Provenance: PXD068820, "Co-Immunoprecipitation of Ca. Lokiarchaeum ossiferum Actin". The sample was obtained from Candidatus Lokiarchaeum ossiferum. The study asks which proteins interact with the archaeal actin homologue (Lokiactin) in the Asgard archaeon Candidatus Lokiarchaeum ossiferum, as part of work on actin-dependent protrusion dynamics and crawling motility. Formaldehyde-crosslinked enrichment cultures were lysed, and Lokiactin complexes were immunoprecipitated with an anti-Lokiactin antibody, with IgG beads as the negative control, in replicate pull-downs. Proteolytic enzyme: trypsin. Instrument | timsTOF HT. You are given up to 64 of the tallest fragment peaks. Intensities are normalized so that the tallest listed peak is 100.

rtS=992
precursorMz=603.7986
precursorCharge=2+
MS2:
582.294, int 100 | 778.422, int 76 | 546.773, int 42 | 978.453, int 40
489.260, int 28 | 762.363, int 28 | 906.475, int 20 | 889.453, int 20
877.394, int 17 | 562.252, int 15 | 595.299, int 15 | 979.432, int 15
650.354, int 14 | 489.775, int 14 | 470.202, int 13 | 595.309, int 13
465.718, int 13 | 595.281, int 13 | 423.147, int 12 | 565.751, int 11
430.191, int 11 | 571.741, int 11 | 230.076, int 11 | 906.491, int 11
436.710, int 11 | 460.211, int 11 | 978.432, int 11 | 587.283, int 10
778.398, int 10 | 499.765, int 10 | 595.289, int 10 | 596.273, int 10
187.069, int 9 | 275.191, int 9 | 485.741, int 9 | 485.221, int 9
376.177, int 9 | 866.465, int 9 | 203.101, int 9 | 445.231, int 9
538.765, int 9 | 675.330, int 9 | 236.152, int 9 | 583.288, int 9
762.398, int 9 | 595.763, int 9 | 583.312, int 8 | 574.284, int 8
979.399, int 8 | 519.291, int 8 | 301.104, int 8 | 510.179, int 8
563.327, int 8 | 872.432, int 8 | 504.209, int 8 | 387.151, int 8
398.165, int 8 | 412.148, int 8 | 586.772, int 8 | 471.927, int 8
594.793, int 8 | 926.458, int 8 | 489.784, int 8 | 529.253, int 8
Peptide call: (carb)-ADAQQNKFNK (confidence 0.65)
Ions assigned: 650.354 y5, 778.422 y6, 906.475 y7, 489.260 y8^2, 546.773 y9^2, 230.076 b2, 519.291 y4-17, 889.453 y7-17, 445.231 y7-17^2, 412.148 b4-17, 594.793 prec-18^2, 595.281 prec-17^2, 595.289 prec-18^2 iso1